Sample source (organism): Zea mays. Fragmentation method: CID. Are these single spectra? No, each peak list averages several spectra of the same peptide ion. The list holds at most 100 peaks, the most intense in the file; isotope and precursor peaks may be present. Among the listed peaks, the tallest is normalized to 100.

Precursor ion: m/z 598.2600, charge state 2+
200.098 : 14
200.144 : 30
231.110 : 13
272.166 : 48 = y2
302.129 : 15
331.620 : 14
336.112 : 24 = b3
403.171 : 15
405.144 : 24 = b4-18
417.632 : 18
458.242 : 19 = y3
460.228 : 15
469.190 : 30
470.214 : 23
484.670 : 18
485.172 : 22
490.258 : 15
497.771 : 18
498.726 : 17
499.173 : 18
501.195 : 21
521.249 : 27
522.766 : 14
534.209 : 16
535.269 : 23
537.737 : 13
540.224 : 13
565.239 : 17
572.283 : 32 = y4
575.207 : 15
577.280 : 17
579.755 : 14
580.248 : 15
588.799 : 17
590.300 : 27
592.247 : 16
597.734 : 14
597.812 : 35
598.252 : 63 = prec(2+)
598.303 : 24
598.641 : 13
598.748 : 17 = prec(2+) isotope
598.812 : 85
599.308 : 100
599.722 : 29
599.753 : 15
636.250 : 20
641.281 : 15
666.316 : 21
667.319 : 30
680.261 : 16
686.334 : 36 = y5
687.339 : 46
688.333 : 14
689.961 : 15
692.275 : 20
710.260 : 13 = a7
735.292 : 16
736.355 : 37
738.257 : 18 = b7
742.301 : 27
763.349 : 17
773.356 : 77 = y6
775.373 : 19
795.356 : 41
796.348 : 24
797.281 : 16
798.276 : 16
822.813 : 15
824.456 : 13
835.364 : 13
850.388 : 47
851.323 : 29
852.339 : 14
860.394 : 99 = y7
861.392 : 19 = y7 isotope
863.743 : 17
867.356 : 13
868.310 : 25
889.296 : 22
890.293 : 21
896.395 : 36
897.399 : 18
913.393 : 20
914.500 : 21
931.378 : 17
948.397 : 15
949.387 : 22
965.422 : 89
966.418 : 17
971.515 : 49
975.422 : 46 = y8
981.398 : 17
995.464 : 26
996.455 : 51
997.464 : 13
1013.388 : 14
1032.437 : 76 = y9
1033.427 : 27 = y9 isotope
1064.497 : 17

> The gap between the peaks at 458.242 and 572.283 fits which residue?
The separation is 114.041, consistent with asparagine (N) at residue mass 114.043.

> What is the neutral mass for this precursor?
It comes to 1194.505 Da, via (m/z − 1.00728) × 2.

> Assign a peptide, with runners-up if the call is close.
YGDSSNNWPR (very strong, 99%)